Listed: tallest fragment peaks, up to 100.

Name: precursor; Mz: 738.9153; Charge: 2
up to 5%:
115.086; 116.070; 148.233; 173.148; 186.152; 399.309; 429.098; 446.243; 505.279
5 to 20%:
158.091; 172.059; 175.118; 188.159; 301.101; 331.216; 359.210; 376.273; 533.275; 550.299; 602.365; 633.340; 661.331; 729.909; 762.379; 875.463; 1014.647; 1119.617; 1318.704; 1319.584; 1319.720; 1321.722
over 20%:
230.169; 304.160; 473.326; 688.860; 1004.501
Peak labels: {"y1 +K[TMT6plex]": 376.273, "y2 +P": 473.326, "y3 +E": 602.365, "b1 +[TMT6plex]-E": 359.210, "b2 +S": 446.243, "b3 +S": 533.275, "b4 +Q": 661.331, "b5 +T": 762.379, "b6 +I": 875.463, "b7 +E": 1004.501, "a1": 331.216, "a3": 505.279, "a4": 633.340, "prec-H2O++": 729.909, "whole tag": 230.169}
Proposed sequence: [TMT6plex]-ESSQTIEPK[TMT6plex] (0.99)
Modifications: a TMT 6/10/11-plex tag on the N-terminus and a TMT 6/10/11-plex tag on K9 | Molecular formula: C58[13C]8H111N13[15N]2O22 | Precursor mass error: -5.2 ppm | Backbone bonds with an ion: 8 of 8 | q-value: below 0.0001 | Neutral mass: 1475.816 Da

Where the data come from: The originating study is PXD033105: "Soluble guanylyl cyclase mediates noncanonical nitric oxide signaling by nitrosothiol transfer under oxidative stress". Species in the dataset: Mus musculus and Rattus norvegicus. Protein cleavage by trypsin. Spectrometer: Q Exactive HF.